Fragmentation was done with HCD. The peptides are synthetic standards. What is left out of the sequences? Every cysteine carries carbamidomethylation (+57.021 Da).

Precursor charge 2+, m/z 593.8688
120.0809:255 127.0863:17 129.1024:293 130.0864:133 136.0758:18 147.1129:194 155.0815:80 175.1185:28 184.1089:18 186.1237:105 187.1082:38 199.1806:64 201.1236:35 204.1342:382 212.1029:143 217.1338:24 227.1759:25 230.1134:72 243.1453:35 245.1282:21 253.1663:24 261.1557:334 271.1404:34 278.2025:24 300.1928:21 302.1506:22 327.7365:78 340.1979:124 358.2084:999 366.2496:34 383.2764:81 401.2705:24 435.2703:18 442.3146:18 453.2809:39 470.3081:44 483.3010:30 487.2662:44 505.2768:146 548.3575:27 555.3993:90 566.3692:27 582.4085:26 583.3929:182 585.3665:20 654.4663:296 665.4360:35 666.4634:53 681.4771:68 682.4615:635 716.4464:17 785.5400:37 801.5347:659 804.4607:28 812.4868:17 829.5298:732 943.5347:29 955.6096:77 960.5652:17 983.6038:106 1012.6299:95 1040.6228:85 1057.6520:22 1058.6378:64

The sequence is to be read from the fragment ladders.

A neutral mass of 1185.723 Da follows from the precursor at m/z 593.8688 with charge 2+.

y-ion ladder, read starting at the C-terminus, from H2O plus a proton (19.018):
y1 147.1129: +128.0951 = K
y2 204.1342: +57.0213 = G
y3 261.1557: +57.0215 = G
y4 358.2084: +97.0527 = P
y5 505.2768: +147.0684 = F
y 804.4607: +299.1839 = an unresolved gap
y 960.5652: +156.1045 = R
How far from the last y ion to MH+? 226.17 = a mass that would fit L/I + L/I

b ladder as read from the N-terminus, with a proton (1.007) as the base:
b2 227.1759: +226.1686 = a mass that would fit L/I + L/I
b3 383.2764: +156.1005 = R
b4 470.3081: +87.0317 = S
b5 583.3929: +113.0848 = L/I
b6 682.4615: +99.0686 = V
b7 829.5298: +147.0683 = F
b9 983.6038: +154.0740 = a mass that would fit G + P
b10 1040.6228: +57.0190 = G
Step from the last b ion to MH+ less water: 128.10 = K

Together the steps give [gap 226.1686]RSLVFPGGK, with each open stretch written as its mass. Each L may be isoleucine.

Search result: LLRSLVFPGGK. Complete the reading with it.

226.1686 = LL (calculated 226.168)
The peptide's calculated mass is 1185.723 Da.

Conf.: 0.99
Peak identities: {"y1": 147.1129, "y2": 204.1342, "y3": 261.1557, "y4": 358.2084, "y5": 505.2768, "y8": 804.4607, "y9": 960.5652, "b2": 227.1759, "b3": 383.2764, "b4": 470.3081, "b5": 583.3929, "b6": 682.4615, "b7": 829.5298, "b9": 983.6038, "b10": 1040.6228, "y1-H2O": 129.1024, "y1-NH3": 130.0864, "y2-H2O": 186.1237, "y2-NH3": 187.1082, "y3-H2O": 243.1453, "y4-H2O": 340.1979, "y9-NH3": 943.5347, "b3-NH3": 366.2496, "b4-NH3": 453.2809, "b5-NH3": 566.3692, "b6-NH3": 665.4360, "b9-H2O^2+": 483.3010, "a2": 199.1806, "a4": 442.3146, "a5": 555.3993, "a6": 654.4663, "a7": 801.5347, "a9": 955.6096, "a10": 1012.6299, "int PG-CO": 127.0863, "int PG": 155.0815, "int SL": 201.1236, "int PGG": 212.1029, "int FP-CO": 217.1338, "int FP": 245.1282, "int SLV": 300.1928, "int FPG": 302.1506, "imm(F)": 120.0809}